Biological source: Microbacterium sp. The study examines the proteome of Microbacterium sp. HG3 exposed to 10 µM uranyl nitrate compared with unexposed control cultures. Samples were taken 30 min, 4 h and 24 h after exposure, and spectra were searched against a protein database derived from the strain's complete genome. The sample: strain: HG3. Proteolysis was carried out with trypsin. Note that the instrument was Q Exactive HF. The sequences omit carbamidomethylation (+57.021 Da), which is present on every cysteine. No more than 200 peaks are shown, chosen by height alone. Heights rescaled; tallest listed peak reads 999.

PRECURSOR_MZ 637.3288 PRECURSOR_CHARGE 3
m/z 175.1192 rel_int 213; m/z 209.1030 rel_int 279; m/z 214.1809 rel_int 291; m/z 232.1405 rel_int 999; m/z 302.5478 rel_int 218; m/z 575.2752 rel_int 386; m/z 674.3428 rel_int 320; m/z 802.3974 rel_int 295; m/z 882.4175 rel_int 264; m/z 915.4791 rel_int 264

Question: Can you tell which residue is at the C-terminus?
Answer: Arginine [R].

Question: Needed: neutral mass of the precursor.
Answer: From (m/z − 1.00728) × 3 we get 1908.965 Da.

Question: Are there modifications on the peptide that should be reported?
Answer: No reportable modification.

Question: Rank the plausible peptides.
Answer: AHPDVFNTLLQVLDDGR
Reliability: 0.99
Next best: none

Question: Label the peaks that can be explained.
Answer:
| m/z | ion |
|---|---|
| 175.1192 | y1 |
| 209.1030 | b2 |
| 232.1405 | y2 |
| 575.2752 | y5 |
| 674.3428 | y6 |
| 802.3974 | y7 |
| 882.4175 | b8 |
| 915.4791 | y8 |

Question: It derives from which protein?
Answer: Chaperone protein ClpB (clpB_1, A0A4Y4B7Q1, Microbacterium maritypicum), residues 690 to 706.

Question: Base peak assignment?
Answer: The m/z 232.1405 peak is y2, meaning the last 2 residues (GR), charge 1+.